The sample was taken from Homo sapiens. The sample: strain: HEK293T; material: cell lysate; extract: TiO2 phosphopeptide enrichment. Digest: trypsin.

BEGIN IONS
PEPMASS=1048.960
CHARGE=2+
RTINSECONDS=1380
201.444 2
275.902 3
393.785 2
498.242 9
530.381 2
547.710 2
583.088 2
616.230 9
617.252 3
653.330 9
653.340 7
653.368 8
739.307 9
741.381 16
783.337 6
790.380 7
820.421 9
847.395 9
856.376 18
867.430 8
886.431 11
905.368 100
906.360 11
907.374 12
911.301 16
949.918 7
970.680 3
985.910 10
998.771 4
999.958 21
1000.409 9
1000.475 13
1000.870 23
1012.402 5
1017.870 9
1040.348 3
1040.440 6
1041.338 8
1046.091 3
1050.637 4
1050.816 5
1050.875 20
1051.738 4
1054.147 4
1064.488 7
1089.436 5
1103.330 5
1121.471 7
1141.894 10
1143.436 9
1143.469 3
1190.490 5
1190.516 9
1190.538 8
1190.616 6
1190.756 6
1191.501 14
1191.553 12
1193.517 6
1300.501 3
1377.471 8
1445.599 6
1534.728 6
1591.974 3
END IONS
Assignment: AQGEPVAGHES[Phospho]PKIPY[Phospho]EK
Reliability: good, 90%
Elemental formula: C86H135N23O34P2 | Bond coverage: 6 of 17 | Source protein: Protein transport protein Sec31A (SEC31A, O94979) | Protein positions: 789-806 | Protein's organism: Homo sapiens | Observed mass: 2095.905 Da | Stretches of unproven order: A1-E4, P5-A7, G8-H9, P12-I14, P15-K18
Fragment ions: {"y4": 616.230, "y9-NH3++": 617.252, "b7": 653.330, "b9": 847.395, "y14++": 856.376, "p-H3PO4++": 999.958, "p-NH3++": 1040.440, "y8": 1121.471, "b11": 1143.436}